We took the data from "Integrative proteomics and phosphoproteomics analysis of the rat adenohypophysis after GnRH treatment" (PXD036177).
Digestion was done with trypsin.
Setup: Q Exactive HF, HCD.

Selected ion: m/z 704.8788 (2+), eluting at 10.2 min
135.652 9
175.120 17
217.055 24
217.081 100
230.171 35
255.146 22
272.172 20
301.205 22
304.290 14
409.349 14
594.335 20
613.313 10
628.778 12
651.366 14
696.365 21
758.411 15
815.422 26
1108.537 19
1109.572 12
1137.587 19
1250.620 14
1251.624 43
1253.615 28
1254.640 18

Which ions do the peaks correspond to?
175.120 y1 | 272.172 y2 | 594.335 y5 | 651.366 y6 | 1108.537 y10 | 301.205 b1 | 758.411 b5 | 815.422 b6 | 1137.587 b9 | 255.146 y2-NH3 | 613.313 b4-NH3 | 696.365 precursor-NH3(2+) | 230.171 tag ion

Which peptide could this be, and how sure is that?
[TMT6plex]-ASQNQGPPQPR (very strong)